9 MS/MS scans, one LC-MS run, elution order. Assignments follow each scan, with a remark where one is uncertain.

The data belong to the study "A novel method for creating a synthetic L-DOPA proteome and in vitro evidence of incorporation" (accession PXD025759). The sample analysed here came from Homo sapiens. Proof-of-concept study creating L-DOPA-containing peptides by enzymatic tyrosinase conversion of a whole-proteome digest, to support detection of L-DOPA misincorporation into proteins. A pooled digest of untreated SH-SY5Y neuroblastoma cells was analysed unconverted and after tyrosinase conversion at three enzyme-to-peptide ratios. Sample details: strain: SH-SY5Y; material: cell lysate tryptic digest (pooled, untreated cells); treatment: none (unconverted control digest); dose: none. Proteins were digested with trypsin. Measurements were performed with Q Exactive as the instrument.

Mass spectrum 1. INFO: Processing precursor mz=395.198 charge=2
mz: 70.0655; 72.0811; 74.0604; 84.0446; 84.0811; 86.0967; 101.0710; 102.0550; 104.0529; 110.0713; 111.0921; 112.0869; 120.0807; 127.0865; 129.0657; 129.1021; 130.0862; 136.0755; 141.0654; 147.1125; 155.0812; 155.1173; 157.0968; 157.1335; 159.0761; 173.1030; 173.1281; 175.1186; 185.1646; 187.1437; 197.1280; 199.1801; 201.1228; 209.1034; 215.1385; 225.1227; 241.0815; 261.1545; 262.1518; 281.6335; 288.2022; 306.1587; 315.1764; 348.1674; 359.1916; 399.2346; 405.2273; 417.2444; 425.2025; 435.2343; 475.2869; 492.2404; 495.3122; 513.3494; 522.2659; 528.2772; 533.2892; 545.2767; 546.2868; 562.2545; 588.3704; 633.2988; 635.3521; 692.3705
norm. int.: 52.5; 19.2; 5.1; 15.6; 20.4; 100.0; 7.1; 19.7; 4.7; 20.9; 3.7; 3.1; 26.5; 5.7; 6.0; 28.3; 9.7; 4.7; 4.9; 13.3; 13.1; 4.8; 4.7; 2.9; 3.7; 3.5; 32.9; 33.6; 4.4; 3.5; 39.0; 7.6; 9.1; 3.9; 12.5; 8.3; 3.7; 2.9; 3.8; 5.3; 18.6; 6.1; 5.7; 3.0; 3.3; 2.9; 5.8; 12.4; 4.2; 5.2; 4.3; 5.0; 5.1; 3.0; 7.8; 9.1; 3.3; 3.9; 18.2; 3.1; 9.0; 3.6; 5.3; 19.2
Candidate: unassigned

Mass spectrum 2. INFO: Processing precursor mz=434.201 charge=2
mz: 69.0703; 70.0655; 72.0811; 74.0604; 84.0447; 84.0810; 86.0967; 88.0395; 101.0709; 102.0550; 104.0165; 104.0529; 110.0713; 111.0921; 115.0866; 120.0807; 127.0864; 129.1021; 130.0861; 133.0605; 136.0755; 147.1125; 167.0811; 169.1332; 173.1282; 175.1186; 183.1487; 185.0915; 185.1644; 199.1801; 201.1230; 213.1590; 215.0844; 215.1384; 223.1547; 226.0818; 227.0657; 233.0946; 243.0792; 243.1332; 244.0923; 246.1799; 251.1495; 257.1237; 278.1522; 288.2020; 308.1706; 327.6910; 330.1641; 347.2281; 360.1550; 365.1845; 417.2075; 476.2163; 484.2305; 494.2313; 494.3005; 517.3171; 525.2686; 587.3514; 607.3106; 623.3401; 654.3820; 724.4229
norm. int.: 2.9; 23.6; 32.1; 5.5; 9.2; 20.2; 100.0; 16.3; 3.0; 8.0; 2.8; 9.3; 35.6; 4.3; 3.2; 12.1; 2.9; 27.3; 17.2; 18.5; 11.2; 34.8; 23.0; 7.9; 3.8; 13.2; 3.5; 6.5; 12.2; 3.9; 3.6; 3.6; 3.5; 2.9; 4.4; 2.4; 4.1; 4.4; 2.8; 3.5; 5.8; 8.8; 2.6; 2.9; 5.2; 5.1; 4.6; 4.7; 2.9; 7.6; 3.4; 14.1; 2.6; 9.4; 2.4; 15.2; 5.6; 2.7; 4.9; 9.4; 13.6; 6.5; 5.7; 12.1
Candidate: EMIESMK (fairly high)
Annotation: y1 (147.1125); y2 (278.1522); y3 (365.1845); y4 (494.2313); y5 (607.3106); y1-H2O (129.1021); y1-NH3 (130.0861); y4-H2O (476.2163); b2-H2O (243.0792); a1 (102.0550); a2 (233.0946); int(IES) (330.1641); immonium E-H2O (84.0447); immonium K-NH3 (84.0810); immonium L/I (86.0967); immonium M (104.0529)

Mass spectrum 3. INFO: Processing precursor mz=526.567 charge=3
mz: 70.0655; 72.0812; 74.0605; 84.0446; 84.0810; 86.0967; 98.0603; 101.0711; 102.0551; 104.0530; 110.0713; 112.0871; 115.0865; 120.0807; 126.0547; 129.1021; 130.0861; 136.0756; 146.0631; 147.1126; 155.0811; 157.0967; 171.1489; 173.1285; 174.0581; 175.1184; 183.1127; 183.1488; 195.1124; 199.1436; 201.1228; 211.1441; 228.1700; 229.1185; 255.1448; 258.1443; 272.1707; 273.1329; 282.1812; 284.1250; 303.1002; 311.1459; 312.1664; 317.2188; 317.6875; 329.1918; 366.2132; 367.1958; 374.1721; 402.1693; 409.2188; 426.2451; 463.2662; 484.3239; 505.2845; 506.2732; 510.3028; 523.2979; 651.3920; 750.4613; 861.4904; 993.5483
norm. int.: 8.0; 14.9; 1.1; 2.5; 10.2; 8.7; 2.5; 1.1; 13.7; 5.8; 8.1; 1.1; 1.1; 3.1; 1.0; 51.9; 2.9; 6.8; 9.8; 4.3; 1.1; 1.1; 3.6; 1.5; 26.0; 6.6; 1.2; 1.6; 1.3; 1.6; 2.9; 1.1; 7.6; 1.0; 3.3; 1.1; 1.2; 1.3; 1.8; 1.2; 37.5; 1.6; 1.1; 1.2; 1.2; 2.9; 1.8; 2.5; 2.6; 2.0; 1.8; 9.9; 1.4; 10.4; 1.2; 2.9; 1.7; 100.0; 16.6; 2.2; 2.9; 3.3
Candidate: no peptide assigned

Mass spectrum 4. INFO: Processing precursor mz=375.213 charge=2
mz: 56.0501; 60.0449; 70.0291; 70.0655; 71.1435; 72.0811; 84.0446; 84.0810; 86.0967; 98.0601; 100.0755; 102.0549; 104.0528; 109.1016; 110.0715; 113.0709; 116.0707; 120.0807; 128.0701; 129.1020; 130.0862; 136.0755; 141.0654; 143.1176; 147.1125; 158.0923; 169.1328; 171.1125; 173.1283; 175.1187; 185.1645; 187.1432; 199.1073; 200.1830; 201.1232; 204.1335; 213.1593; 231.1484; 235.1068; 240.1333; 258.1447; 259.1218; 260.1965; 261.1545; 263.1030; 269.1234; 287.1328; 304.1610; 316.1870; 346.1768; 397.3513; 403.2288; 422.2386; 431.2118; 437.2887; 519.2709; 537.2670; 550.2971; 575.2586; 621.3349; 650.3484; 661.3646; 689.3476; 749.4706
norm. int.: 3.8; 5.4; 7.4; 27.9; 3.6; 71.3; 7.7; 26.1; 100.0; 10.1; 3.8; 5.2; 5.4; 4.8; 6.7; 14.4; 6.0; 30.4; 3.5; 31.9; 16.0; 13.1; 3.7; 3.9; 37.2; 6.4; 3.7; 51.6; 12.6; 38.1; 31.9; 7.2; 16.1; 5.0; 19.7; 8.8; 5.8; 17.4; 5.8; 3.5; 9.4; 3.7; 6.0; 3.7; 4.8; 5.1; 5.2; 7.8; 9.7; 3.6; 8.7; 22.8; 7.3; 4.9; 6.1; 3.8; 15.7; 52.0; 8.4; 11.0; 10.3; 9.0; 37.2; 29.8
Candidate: no confident match

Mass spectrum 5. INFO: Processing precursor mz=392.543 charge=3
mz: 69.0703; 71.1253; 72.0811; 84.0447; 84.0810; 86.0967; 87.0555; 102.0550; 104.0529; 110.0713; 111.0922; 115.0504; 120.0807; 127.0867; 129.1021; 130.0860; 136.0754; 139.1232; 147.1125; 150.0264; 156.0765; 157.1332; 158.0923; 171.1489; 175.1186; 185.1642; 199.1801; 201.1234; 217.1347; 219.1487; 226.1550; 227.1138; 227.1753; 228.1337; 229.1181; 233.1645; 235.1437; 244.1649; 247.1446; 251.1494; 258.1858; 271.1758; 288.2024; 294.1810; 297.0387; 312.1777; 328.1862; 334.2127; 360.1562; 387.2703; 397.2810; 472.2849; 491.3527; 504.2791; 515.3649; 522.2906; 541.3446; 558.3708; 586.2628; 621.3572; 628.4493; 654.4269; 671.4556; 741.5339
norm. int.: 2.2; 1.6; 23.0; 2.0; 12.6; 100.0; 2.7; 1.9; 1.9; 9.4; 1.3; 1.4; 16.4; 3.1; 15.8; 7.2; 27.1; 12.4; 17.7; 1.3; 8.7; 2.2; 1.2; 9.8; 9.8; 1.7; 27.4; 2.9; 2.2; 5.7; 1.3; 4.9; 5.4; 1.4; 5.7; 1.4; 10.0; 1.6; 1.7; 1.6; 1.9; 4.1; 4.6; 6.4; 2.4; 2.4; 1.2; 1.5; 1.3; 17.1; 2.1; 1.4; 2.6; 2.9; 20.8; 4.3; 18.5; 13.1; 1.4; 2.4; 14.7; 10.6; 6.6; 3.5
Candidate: none found

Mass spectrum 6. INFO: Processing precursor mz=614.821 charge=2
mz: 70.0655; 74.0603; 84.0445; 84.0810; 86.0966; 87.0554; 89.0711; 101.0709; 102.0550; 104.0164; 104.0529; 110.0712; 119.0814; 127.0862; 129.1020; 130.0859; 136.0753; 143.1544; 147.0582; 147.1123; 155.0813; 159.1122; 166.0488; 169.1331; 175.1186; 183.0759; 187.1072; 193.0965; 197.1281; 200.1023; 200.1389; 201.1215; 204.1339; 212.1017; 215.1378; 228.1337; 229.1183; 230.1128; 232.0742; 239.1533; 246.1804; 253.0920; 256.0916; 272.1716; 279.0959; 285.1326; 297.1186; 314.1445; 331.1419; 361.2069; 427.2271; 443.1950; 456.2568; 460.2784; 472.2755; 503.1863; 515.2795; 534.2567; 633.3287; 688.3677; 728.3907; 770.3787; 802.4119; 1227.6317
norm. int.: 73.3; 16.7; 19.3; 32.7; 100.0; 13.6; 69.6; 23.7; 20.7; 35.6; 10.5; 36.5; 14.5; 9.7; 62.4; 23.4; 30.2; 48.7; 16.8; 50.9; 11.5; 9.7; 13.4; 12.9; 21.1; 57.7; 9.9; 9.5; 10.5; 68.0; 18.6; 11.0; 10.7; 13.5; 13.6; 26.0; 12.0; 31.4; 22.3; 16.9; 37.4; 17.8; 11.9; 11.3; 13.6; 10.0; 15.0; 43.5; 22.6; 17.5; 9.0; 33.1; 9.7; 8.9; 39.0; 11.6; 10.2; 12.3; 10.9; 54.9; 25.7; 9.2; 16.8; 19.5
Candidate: AQNLNPMVDVK (fairly high)
Annotation: y1 (147.1123); y2 (246.1804); y3 (361.2069); y4 (460.2784); y6 (688.3677); y7 (802.4119); b2 (200.1023); b3 (314.1445); b4 (427.2271); y1-H2O (129.1020); y1-NH3 (130.0859); b2-NH3 (183.0759); b3-NH3 (297.1186); int(PMVD) (443.1950); immonium P (70.0655); immonium Q-NH3 (84.0445); immonium K-NH3 (84.0810); immonium L/I (86.0966); immonium N (87.0554); immonium Q (101.0709); immonium M (104.0529)

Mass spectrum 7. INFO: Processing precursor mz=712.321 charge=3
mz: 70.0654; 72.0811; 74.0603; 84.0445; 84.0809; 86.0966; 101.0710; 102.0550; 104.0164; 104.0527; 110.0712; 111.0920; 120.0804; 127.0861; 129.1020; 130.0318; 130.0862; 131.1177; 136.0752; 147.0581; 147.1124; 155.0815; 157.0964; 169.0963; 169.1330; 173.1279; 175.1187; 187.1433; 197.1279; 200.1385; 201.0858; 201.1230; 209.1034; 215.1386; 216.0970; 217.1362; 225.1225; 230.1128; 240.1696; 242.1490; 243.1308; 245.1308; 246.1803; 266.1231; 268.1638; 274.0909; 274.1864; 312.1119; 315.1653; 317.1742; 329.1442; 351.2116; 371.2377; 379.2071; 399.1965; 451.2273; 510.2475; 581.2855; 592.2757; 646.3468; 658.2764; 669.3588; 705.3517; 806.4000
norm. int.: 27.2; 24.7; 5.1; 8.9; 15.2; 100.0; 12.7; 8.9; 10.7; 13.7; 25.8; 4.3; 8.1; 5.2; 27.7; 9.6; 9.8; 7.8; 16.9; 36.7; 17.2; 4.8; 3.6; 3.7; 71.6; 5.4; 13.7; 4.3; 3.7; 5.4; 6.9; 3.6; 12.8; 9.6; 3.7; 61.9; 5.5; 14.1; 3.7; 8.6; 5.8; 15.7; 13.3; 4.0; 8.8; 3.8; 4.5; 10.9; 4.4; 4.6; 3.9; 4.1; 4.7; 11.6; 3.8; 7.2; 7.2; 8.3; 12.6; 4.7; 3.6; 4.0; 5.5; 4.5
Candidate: LMC(+71.04)SLC(+71.04)HC(+71.04)PGATIGC(+71.04)DVK (fairly high)
Annotation: y1 (147.1124); y1++ (74.0603); y2 (246.1803); y5 (592.2757); y6 (705.3517); y7 (806.4000); b2 (245.1308); y1-H2O (129.1020); y1-NH3 (130.0862); a2 (217.1362); int(PG-CO) (127.0861); int(PG) (155.0815); int(SL-CO) (173.1279); int(TI-CO) (187.1433); int(TI-H2O) (197.1279); int(SL) (201.1230); int(TI) (215.1386); int(GAT) (230.1128); int(C(+71.04)H) (312.1119); immonium P (70.0654); immonium V (72.0811); immonium K-NH3 (84.0809); immonium L/I (86.0966); immonium M (104.0527); immonium H (110.0712)

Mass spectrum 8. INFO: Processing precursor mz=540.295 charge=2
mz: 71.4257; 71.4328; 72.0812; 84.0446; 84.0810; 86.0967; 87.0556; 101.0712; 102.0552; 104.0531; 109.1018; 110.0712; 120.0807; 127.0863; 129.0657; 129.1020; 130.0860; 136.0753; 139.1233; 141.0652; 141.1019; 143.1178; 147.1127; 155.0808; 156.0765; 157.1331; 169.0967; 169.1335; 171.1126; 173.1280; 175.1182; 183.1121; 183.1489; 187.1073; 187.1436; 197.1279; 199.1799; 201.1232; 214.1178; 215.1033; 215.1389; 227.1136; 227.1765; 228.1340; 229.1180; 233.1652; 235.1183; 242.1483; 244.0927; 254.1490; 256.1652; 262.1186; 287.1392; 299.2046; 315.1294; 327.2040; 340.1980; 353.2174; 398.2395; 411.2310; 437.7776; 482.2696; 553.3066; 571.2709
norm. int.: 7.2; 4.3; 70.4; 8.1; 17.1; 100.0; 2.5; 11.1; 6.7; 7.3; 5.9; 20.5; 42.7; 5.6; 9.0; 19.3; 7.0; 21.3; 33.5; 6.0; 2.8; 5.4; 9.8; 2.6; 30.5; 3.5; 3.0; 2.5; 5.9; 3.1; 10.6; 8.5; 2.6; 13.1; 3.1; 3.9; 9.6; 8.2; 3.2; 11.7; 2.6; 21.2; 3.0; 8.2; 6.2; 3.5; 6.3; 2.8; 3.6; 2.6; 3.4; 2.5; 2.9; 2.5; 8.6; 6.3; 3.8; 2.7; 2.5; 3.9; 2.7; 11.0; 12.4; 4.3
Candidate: unknown

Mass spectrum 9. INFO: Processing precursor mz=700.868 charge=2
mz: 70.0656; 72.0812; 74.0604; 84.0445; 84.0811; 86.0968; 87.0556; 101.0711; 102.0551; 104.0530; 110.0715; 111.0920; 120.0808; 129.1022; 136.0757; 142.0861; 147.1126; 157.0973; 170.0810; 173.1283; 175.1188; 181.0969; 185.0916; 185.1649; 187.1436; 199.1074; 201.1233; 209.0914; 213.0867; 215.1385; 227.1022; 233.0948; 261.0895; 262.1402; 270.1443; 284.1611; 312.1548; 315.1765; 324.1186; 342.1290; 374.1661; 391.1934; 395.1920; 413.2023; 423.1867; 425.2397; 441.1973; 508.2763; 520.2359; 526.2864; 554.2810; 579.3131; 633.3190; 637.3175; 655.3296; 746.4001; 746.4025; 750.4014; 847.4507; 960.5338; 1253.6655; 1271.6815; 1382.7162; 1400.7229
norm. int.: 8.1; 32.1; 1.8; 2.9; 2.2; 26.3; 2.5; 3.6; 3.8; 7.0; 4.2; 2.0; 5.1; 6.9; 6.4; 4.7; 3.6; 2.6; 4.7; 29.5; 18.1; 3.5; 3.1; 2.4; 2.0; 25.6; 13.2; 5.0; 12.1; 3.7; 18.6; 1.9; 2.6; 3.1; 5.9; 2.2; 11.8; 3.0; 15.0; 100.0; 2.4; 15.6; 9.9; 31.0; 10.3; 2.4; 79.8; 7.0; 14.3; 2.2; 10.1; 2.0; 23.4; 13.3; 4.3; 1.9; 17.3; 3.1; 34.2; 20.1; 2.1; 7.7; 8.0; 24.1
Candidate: not identified